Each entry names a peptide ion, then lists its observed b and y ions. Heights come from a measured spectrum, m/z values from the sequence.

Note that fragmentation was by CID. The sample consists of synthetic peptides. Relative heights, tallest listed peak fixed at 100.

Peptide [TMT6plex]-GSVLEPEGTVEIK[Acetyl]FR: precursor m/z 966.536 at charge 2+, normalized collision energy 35
m/z 287.192 intensiteit 2 (b1)
m/z 322.187 intensiteit 1 (y2)
m/z 374.224 intensiteit 14 (b2)
m/z 473.292 intensiteit 25 (b3)
m/z 492.293 intensiteit 3 (y3)
m/z 586.376 intensiteit 32 (b4)
m/z 605.377 intensiteit 15 (y4)
m/z 715.419 intensiteit 81 (b5)
m/z 734.420 intensiteit 4 (y5)
m/z 812.472 intensiteit 2 (b6)
m/z 833.488 intensiteit 3 (y6)
m/z 934.536 intensiteit 18 (y7)
m/z 941.514 intensiteit 13 (b7)
m/z 991.557 intensiteit 23 (y8)
m/z 998.536 intensiteit 2 (b8)
m/z 1099.583 intensiteit 3 (b9)
m/z 1120.600 intensiteit 2 (y9)
m/z 1198.652 intensiteit 4 (b10)
m/z 1217.652 intensiteit 100 (y10)
m/z 1327.694 intensiteit 12 (b11)
m/z 1346.695 intensiteit 19 (y11)
m/z 1440.778 intensiteit 5 (b12)
m/z 1459.779 intensiteit 16 (y12)
m/z 1558.848 intensiteit 3 (y13)
m/z 1610.884 intensiteit 3 (b13)
m/z 1645.880 intensiteit 2 (y14)
m/z 1757.952 intensiteit 3 (b14)

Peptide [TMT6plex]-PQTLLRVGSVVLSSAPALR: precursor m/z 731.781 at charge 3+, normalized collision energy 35
m/z 288.203 intensiteit 3 (y2)
m/z 359.240 intensiteit 5 (y3)
m/z 407.743 intensiteit 3 (y8++)
m/z 455.282 intensiteit 14 (b2)
m/z 456.293 intensiteit 21 (y4)
m/z 457.277 intensiteit 6 (y9++)
m/z 469.803 intensiteit 26 (b6++)
m/z 506.811 intensiteit 5 (y10++)
m/z 519.337 intensiteit 6 (b7++)
m/z 527.330 intensiteit 14 (y5)
m/z 547.848 intensiteit 6 (b8++)
m/z 550.327 intensiteit 5 (y11++)
m/z 556.329 intensiteit 15 (b3)
m/z 591.364 intensiteit 21 (b9++)
m/z 614.362 intensiteit 32 (y6)
m/z 628.372 intensiteit 11 (y13++)
m/z 640.898 intensiteit 56 (b10++)
m/z 669.413 intensiteit 35 (b4)
m/z 690.432 intensiteit 45 (b11++)
m/z 701.394 intensiteit 100 (y7)
m/z 706.423 intensiteit 35 (y14++)
m/z 746.974 intensiteit 50 (b12++)
m/z 762.965 intensiteit 11 (y15++)
m/z 782.497 intensiteit 18 (b5)
m/z 790.490 intensiteit 23 (b13++)
m/z 814.478 intensiteit 44 (y8)
m/z 819.507 intensiteit 20 (y16++)
m/z 834.006 intensiteit 27 (b14++)
m/z 870.031 intensiteit 68 (y17++)
m/z 913.547 intensiteit 33 (y9)
m/z 918.051 intensiteit 24 (b16++)
m/z 934.060 intensiteit 15 (y18++)
m/z 938.598 intensiteit 6 (b6)
m/z 953.570 intensiteit 59 (b17++)
m/z 1010.112 intensiteit 30 (b18++)
m/z 1012.615 intensiteit 11 (y10)
m/z 1037.667 intensiteit 3 (b7)
m/z 1094.688 intensiteit 3 (b8)
m/z 1099.647 intensiteit 5 (y11)
m/z 1156.668 intensiteit 9 (y12)
m/z 1255.737 intensiteit 15 (y13)
m/z 1280.789 intensiteit 3 (b10)
m/z 1379.857 intensiteit 3 (b11)
m/z 1492.941 intensiteit 2 (b12)
m/z 1738.042 intensiteit 2 (b15)

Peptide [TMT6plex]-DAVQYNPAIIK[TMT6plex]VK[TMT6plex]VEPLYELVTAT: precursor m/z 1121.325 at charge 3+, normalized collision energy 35
m/z 515.303 intensiteit 1 (b3)
m/z 643.361 intensiteit 1 (b4)
m/z 806.425 intensiteit 1 (b5)
m/z 836.495 intensiteit 4 (b11++)
m/z 886.030 intensiteit 4 (b12++)
m/z 920.468 intensiteit 3 (b6)
m/z 1006.546 intensiteit 1 (y9)
m/z 1024.624 intensiteit 100 (y14++)
m/z 1064.658 intensiteit 7 (b13++)
m/z 1081.166 intensiteit 1 (y15++)
m/z 1088.557 intensiteit 4 (b8)
m/z 1178.714 intensiteit 10 (b15++)
m/z 1201.641 intensiteit 1 (b9)
m/z 1221.753 intensiteit 1 (y18++)
m/z 1278.775 intensiteit 1 (y19++)
m/z 1283.782 intensiteit 3 (b17++)
m/z 1314.725 intensiteit 2 (b10)
m/z 1365.314 intensiteit 1 (b18++)
m/z 1429.835 intensiteit 3 (b19++)
m/z 1486.377 intensiteit 1 (b20++)
m/z 1509.388 intensiteit 1 (y23++)
m/z 1535.912 intensiteit 4 (b21++)

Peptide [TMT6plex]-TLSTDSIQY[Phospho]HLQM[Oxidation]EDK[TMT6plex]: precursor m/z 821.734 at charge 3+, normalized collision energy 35
m/z 331.218 intensiteit 10 (b1)
m/z 376.276 intensiteit 70 (y1)
m/z 384.194 intensiteit 1 (y4++)
m/z 444.302 intensiteit 15 (b2)
m/z 448.223 intensiteit 3 (y5++)
m/z 491.303 intensiteit 20 (y2)
m/z 504.765 intensiteit 7 (y6++)
m/z 531.334 intensiteit 6 (b3)
m/z 573.295 intensiteit 25 (y7++)
m/z 620.345 intensiteit 30 (y3)
m/z 632.382 intensiteit 7 (b4)
m/z 694.810 intensiteit 26 (y8++)
m/z 728.340 intensiteit 78 (b10++)
m/z 747.409 intensiteit 100 (b5)
m/z 758.839 intensiteit 35 (y9++)
m/z 767.381 intensiteit 42 (y4)
m/z 784.882 intensiteit 56 (b11++)
m/z 815.381 intensiteit 5 (y10++)
m/z 834.441 intensiteit 20 (b6)
m/z 848.911 intensiteit 66 (b12++)
m/z 858.897 intensiteit 48 (y11++)
m/z 895.439 intensiteit 37 (y5)
m/z 916.410 intensiteit 6 (y12++)
m/z 922.429 intensiteit 17 (b13++)
m/z 947.525 intensiteit 21 (b7)
m/z 966.934 intensiteit 4 (y13++)
m/z 986.950 intensiteit 14 (b14++)
m/z 1008.523 intensiteit 31 (y6)
m/z 1010.450 intensiteit 19 (y14++)
m/z 1044.463 intensiteit 68 (b15++)
m/z 1066.992 intensiteit 6 (y15++)
m/z 1075.583 intensiteit 24 (b8)
m/z 1145.582 intensiteit 28 (y7)
m/z 1318.613 intensiteit 25 (b9)
m/z 1388.612 intensiteit 1 (y8)
m/z 1455.672 intensiteit 4 (b10)

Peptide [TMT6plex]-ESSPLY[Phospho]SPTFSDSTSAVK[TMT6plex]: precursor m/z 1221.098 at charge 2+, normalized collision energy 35
m/z 359.213 intensiteit 8 (b1)
m/z 376.276 intensiteit 27 (y1)
m/z 446.245 intensiteit 12 (b2)
m/z 475.344 intensiteit 12 (y2)
m/z 533.277 intensiteit 37 (b3)
m/z 546.381 intensiteit 10 (y3)
m/z 630.330 intensiteit 3 (b4)
m/z 633.413 intensiteit 15 (y4)
m/z 734.461 intensiteit 10 (y5)
m/z 743.414 intensiteit 21 (b5)
m/z 821.493 intensiteit 100 (y6)
m/z 849.895 intensiteit 2 (y13++)
m/z 906.437 intensiteit 12 (y14++)
m/z 936.520 intensiteit 16 (y7)
m/z 954.963 intensiteit 3 (y15++)
m/z 986.443 intensiteit 44 (b6)
m/z 998.479 intensiteit 4 (y16++)
m/z 1023.552 intensiteit 30 (y8)
m/z 1041.995 intensiteit 3 (y17++)
m/z 1073.475 intensiteit 24 (b7)
m/z 1170.620 intensiteit 34 (y9)
m/z 1271.668 intensiteit 12 (y10)
m/z 1368.721 intensiteit 66 (y11)
m/z 1418.644 intensiteit 7 (b10)
m/z 1455.753 intensiteit 57 (y12)
m/z 1505.676 intensiteit 3 (b11)
m/z 1620.703 intensiteit 54 (b12)
m/z 1698.782 intensiteit 12 (y13)
m/z 1707.735 intensiteit 2 (b13)
m/z 1808.783 intensiteit 1 (b14)
m/z 1811.867 intensiteit 8 (y14)
m/z 1908.919 intensiteit 31 (y15)
m/z 1966.852 intensiteit 3 (b16)
m/z 1995.951 intensiteit 8 (y16)

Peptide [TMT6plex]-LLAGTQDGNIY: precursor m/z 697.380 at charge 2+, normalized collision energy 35
m/z 295.165 intensiteit 29 (y2)
m/z 343.254 intensiteit 43 (b1)
m/z 409.208 intensiteit 29 (y3)
m/z 456.338 intensiteit 57 (b2)
m/z 527.375 intensiteit 71 (b3)
m/z 581.257 intensiteit 29 (y5)
m/z 584.397 intensiteit 86 (b4)
m/z 685.445 intensiteit 29 (b5)
m/z 813.503 intensiteit 71 (b6)
m/z 867.384 intensiteit 14 (y8)
m/z 928.530 intensiteit 29 (b7)
m/z 938.421 intensiteit 29 (y9)
m/z 985.552 intensiteit 14 (b8)
m/z 1051.505 intensiteit 14 (y10)
m/z 1099.594 intensiteit 100 (b9)

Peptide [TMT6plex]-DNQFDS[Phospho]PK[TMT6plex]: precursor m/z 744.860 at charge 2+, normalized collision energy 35
m/z 345.197 intensiteit 7 (b1)
m/z 376.276 intensiteit 9 (y1)
m/z 459.240 intensiteit 2 (b2)
m/z 473.328 intensiteit 100 (y2)
m/z 587.299 intensiteit 4 (b3)
m/z 640.327 intensiteit 16 (y3)
m/z 734.367 intensiteit 3 (b4)
m/z 849.394 intensiteit 38 (b5)
m/z 902.422 intensiteit 2 (y5)
m/z 1016.392 intensiteit 3 (b6)
m/z 1144.524 intensiteit 4 (y7)

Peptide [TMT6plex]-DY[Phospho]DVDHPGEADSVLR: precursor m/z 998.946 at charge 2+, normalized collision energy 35
m/z 345.197 intensiteit 5 (b1)
m/z 472.246 intensiteit 3 (y9++)
m/z 474.303 intensiteit 25 (y4)
m/z 540.775 intensiteit 1 (y10++)
m/z 576.234 intensiteit 2 (b7++)
m/z 588.227 intensiteit 4 (b2)
m/z 589.330 intensiteit 5 (y5)
m/z 598.289 intensiteit 2 (y11++)
m/z 604.745 intensiteit 2 (b8++)
m/z 660.367 intensiteit 12 (y6)
m/z 669.266 intensiteit 4 (b9++)
m/z 703.254 intensiteit 25 (b3)
m/z 704.785 intensiteit 8 (b10++)
m/z 762.298 intensiteit 4 (b11++)
m/z 789.410 intensiteit 8 (y7)
m/z 802.322 intensiteit 7 (b4)
m/z 805.814 intensiteit 3 (b12++)
m/z 826.851 intensiteit 5 (y14++)
m/z 846.432 intensiteit 13 (y8)
m/z 855.348 intensiteit 5 (b13++)
m/z 911.890 intensiteit 10 (b14++)
m/z 917.349 intensiteit 100 (b5)
m/z 943.484 intensiteit 48 (y9)
m/z 1054.408 intensiteit 28 (b6)
m/z 1080.543 intensiteit 85 (y10)
m/z 1151.461 intensiteit 3 (b7)
m/z 1195.570 intensiteit 6 (y11)
m/z 1208.482 intensiteit 1 (b8)
m/z 1294.639 intensiteit 18 (y12)
m/z 1337.525 intensiteit 6 (b9)
m/z 1408.562 intensiteit 3 (b10)
m/z 1409.666 intensiteit 3 (y13)
m/z 1523.589 intensiteit 15 (b11)
m/z 1652.695 intensiteit 3 (y14)
m/z 1822.773 intensiteit 6 (b14)